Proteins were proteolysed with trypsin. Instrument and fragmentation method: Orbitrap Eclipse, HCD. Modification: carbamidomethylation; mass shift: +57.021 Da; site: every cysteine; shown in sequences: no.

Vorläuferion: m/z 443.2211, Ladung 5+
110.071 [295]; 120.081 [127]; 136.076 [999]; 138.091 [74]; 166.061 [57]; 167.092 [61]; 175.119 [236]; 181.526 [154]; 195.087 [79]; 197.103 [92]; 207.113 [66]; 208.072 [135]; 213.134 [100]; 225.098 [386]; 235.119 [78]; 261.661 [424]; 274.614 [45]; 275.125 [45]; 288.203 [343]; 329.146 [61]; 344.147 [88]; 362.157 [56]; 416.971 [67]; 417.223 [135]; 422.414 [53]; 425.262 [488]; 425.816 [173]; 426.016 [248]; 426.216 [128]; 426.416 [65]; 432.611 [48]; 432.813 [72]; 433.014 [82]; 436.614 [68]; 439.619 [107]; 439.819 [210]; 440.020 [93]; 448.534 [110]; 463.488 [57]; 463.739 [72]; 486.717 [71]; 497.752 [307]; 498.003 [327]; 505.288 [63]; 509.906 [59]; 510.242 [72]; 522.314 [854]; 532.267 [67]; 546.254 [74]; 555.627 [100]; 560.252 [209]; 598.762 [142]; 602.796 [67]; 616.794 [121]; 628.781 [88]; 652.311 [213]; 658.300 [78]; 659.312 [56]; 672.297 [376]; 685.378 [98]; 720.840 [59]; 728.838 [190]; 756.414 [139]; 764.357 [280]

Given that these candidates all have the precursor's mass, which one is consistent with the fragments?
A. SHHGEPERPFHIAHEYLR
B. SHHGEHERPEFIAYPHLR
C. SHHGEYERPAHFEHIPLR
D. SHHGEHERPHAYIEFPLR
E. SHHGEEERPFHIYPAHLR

Answer: B
Matching b and y ions: 6 for A, 18 for B, 6 for C, 6 for D and 12 for E.

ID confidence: high
What each peak is:
175.119	y1
288.203	y2
425.262	y3
213.134	y3^2+
522.314	y4
261.661	y4^2+
685.378	y5
756.414	y6
555.627	y13^3+
425.816	y17^5+
225.098	b2
362.157	b3
274.614	b5^2+
598.762	b10^2+
672.297	b11^2+
448.534	b11^3+
728.838	b12^2+
764.357	b13^2+
509.906	b13^3+
505.288	y4-NH3
344.147	b3-H2O
197.103	a2
439.619	p-H2O^5+
439.819	p-NH3^5+
167.092	internal HG-CO
195.087	internal HG
235.119	internal PH
275.125	internal HH
110.071	Imm-H
120.081	Imm-F
136.076	Imm-Y
426.016	y17^5+ isotope
426.216	y17^5+ 2nd isotope
426.416	y17^5+ 3rd isotope
440.020	p-NH3^5+ isotope
510.242	b13^3+ isotope